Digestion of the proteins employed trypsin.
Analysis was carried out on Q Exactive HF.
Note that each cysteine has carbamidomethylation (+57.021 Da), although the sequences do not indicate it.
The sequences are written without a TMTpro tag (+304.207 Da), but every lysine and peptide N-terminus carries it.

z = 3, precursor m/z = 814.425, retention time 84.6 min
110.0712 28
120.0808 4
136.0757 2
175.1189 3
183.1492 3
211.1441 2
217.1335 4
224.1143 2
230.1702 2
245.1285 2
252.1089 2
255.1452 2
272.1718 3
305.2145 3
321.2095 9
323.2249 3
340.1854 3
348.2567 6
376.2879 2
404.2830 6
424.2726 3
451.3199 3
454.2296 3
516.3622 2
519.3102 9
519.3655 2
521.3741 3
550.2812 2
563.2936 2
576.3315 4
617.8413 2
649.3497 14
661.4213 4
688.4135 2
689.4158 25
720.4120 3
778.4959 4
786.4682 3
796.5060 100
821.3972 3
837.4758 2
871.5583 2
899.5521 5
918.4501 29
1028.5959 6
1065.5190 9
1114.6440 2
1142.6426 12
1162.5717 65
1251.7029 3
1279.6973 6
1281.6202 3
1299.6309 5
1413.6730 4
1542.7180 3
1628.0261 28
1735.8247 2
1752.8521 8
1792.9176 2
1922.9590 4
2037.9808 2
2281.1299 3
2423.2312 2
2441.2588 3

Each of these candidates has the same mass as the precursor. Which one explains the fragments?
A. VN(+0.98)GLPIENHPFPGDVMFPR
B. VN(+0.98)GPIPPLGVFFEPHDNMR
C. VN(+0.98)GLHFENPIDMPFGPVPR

Choice A (VN(+0.98)GLPIENHPFPGDVMFPR).

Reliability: high, 99%
Peaks accounted for: imm. H (110.07), imm. F (120.08), y(1)+ (175.12), internal-LP-CO (183.15), internal-LP (211.14), internal-PF-CO (217.13), internal-NH-CO (224.11), internal-PF (245.13), internal-NH (252.11), y(2)-NH3+ (255.15), y(2)+ (272.17), intact tag (305.21), internal-PIE (340.19), a(1)+ (376.29), b(1)+ (404.28), internal-PIEN (454.23), b(2)+ (519.31), y(4)+ (550.28), b(3)+ (576.33), y(5)+ (649.35), a(4)+ (661.42), b(4)+ (689.42), b(5)+ (786.47), y(7)+ (821.40), a(6)+ (871.56), b(6)+ (899.55), y(8)+ (918.45), b(7)+ (1028.60), y(9)+ (1065.52), a(8)+ (1114.64), b(8)+ (1142.64), y(10)+ (1162.57), a(9)+ (1251.70), b(9)+ (1279.70), y(11)-H2O+ (1281.62), y(11)+ (1299.63), y(12)+ (1413.67), y(13)+ (1542.72), y(15)-NH3+ (1735.82), y(15)+ (1752.85), b(14)+ (1792.92), y(17)+ (1922.96), y(18)+ (2037.98), prec+ (2441.26)